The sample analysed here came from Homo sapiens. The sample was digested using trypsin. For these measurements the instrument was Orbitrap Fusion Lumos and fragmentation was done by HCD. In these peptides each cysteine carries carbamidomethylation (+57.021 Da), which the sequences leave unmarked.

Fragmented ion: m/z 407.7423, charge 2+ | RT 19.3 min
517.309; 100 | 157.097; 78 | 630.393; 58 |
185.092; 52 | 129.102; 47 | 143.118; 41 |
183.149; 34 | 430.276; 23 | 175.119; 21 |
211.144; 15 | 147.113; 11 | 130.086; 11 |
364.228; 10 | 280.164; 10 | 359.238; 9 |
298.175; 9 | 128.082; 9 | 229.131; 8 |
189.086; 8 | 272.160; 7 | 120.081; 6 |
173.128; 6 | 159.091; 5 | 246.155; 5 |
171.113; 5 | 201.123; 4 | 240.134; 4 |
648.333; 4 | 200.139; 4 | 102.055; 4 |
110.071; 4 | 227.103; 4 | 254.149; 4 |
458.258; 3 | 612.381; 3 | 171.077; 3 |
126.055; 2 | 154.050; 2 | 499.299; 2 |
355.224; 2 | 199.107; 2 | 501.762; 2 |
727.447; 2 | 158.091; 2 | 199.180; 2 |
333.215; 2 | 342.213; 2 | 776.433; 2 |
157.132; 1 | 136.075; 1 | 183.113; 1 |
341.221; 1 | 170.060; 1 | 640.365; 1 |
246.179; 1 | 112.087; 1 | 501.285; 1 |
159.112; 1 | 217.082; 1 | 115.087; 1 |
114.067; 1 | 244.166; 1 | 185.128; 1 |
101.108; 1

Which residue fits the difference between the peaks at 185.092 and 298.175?
The separation is 113.083, consistent with leucine or isoleucine (L/I) at residue mass 113.084.

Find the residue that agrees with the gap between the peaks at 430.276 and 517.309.
A gap of 87.033 fits serine (S), residue mass 87.032.

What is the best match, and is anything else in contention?
SPLSALAR
ID confidence: almost certain

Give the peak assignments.
m/z 517.309: y5
m/z 157.097: a2
m/z 630.393: y6
m/z 185.092: b2
m/z 183.149: internal PL-CO
m/z 430.276: y4
m/z 175.119: y1
m/z 211.144: internal PL
m/z 364.228: y7++
m/z 280.164: b3-H2O
m/z 359.238: y3
m/z 298.175: b3
m/z 229.131: y2-NH3
m/z 272.160: internal LSA
m/z 173.128: internal LS-CO
m/z 246.155: y2
m/z 201.123: internal LS
m/z 254.149: internal LSA-H2O
m/z 612.381: y6-H2O
m/z 499.299: y5-H2O
m/z 355.224: y7-H2O++
m/z 727.447: y7
m/z 158.091: y1-NH3
m/z 342.213: y3-NH3
m/z 157.132: internal AL-CO
m/z 183.113: internal LS-H2O
m/z 640.365: b7
m/z 112.087: Imm-R-NH3
m/z 185.128: internal AL

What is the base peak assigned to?
The peak at m/z 517.309 comes from y5, that is, the last 5 residues (SALAR), charge 1+.

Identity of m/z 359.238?
The annotation at m/z 359.238 is y3, which stands for the last 3 residues (LAR), charge 1+.

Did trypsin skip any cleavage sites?
No missed sites.